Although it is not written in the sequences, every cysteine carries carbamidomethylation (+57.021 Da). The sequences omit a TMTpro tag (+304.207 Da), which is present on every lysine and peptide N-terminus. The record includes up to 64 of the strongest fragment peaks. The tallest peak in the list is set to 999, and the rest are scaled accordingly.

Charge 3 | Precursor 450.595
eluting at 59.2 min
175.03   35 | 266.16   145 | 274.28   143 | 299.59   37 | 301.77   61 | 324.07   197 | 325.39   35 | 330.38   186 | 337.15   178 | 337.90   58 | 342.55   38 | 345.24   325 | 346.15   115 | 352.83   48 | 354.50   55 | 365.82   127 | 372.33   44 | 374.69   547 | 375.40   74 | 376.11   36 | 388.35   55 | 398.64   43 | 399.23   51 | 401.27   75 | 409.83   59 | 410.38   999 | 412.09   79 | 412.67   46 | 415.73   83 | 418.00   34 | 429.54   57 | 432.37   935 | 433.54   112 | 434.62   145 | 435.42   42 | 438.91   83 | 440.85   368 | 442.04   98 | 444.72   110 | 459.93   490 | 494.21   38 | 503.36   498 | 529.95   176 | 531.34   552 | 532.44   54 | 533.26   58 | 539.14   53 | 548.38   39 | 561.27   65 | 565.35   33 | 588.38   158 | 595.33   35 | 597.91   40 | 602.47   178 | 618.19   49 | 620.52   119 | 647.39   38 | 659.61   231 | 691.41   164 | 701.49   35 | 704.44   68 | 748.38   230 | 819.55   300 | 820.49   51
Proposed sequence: DLSAGAVSAVR
ID confidence: high
Mods: only the fixed ones; Molecular formula: C51[13C]7H101N15[15N]2O19; Calculated monoisotopic mass: 1348.7635 Da; Matched intensity: 71%; Protein: Isoaspartyl peptidase/L-asparaginase (Asrgl1, Q8C0M9); Protein positions: 103-113; Taxon: Mus musculus; Measured neutral mass: 1348.763 Da
What each peak is: b6^2 410.38 | y4 432.37 | y5 531.34 | b5^2 374.69 | b8^2 503.36 | b7^2 459.93 | y3 345.24 | b6 819.55 | y7 659.61 | b5 748.38 | y7^2 330.38 | y6 602.47 | b9-H2O^2 529.95 | b4 691.41 | b10^2 588.38 | y5^2 266.16 | y2 274.28 | y8^2 or b5-H2O^2 365.82 | b3 620.52 | y4 M+1 433.54 | parent-H2O^3 444.72 | y6^2 301.77 | y5 M+1 532.44 | b6 M+1 820.49

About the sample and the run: The sample under study is from Mus musculus. Experimental condition: material: retina; mixed conditions: nine mouse strains at 4, 12 and 18 months, both sexes, plus pooled carrier channel. The protease here was trypsin. Run on Orbitrap Eclipse, fragmented with CID. Fragment masses are of low resolution, good to about 0.5 m/z.